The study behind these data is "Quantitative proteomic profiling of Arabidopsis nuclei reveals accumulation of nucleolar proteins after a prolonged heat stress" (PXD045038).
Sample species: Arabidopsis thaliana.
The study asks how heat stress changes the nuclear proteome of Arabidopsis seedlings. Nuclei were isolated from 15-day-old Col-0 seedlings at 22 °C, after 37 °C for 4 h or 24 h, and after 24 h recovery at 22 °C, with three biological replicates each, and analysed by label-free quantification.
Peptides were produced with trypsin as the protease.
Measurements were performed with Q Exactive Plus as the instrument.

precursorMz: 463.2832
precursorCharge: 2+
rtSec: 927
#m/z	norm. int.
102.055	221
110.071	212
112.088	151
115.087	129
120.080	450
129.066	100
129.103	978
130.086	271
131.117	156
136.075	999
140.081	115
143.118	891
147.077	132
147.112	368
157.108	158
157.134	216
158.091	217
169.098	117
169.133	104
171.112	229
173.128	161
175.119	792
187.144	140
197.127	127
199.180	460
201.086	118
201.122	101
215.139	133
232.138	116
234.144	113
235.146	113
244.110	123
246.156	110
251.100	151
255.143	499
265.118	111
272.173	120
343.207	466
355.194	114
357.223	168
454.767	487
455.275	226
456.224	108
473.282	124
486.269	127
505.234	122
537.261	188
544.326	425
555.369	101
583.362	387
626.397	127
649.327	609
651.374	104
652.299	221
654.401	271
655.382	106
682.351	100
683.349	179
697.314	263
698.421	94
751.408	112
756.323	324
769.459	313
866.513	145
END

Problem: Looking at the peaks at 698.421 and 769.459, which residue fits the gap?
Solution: Here the gap is 71.038, a match for alanine (A) with its residue mass of 71.037.

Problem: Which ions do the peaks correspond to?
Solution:
- E immonium, 102.06
- R-NH3 immonium, 112.09
- y1-H2O, 157.11
- y1-NH3, 158.09
- y1, 175.12
- y2-NH3, 255.14
- y2, 272.17
- y3, 343.21
- prec-NH3++, 454.77
- b5, 583.36
- a6, 626.40
- b6, 654.40
- y6, 698.42
- y7, 769.46

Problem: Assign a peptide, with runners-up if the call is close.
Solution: RALIEAPR (firm)

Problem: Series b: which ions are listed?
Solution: b5 and b6.

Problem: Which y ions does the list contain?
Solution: y1, y2, y3, y6 and y7.

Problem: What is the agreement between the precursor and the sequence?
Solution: theoretical_mz=463.2825; error=+1.5 ppm.

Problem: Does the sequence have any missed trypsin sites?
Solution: 1; cleavage was missed after R1.